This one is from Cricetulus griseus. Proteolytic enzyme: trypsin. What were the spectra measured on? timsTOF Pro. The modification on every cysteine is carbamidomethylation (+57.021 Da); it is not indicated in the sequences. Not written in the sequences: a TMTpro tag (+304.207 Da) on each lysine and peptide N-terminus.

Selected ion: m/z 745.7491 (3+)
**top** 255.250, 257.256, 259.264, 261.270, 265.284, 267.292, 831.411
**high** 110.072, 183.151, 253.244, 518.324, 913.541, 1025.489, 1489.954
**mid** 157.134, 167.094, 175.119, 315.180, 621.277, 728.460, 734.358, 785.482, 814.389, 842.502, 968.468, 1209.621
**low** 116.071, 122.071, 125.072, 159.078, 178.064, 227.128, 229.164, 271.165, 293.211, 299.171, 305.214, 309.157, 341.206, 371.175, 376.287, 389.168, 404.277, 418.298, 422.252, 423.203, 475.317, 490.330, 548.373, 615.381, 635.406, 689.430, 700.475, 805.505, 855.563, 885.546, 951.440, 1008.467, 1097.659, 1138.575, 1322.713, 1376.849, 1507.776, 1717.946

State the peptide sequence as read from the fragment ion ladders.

The precursor at m/z 745.7491 with charge 3+ has a neutral mass of 2234.225 Da.

y ladder from the C-terminus, baseline water + proton = 19.018:
y1 175.119: +156.101 = R
y? 621.277: +446.158 = an open gap
y? 734.358: +113.081 = L/I
y? 831.411: +97.053 = P
y? 968.468: +137.057 = H
y? 1025.489: +57.021 = G
y? 1138.575: +113.086 = L/I
y? 1209.621: +71.046 = A
y? 1507.776: +298.155 = an open gap
Gap from the last y ion to MH+: 727.46 = an open gap

b ions: N-terminus first, starting mass one proton (1.007):
b1 404.277: +403.270 = V with the terminal +304.21
b2 518.324: +114.047 = N
b3 615.381: +97.057 = P
b4 728.460: +113.079 = L/I
b5 785.482: +57.022 = G
b6 842.502: +57.020 = G
b7 913.541: +71.039 = A
b9 1097.659: +184.118 = a gap that may be A + L/I (this step gives no order)

Across the two ladders, b 913.541 to the complement of y 1209.621: 113.08 = L/I

Reading, N- to C-terminus: VNPLGGALALGHPL[446.158 Da]R (unresolved stretches are given as masses). L = Leu or Ile.

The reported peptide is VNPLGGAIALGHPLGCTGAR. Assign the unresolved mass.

GC[Carbamidomethyl]TGA weighs 446.158, for the gap of 446.158.
Total: 2234.228 Da calculated, 2234.225 Da from the precursor.

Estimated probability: 99%
Ion assignments: 175.119 is y1 | 621.277 is y6 | 734.358 is y7 | 831.411 is y8 | 968.468 is y9 | 1025.489 is y10 | 1138.575 is y11 | 1209.621 is y12 | 1507.776 is y16 | 404.277 is b1 | 518.324 is b2 | 615.381 is b3 | 728.460 is b4 | 785.482 is b5 | 842.502 is b6 | 913.541 is b7 | 1097.659 is b9 | 814.389 is y8-NH3 | 951.440 is y9-NH3 | 1008.467 is y10-NH3 | 376.287 is a1 | 490.330 is a2 | 885.546 is a7 | 299.171 is internal-LGGA | 110.072 is imm H | 305.214 is intact tag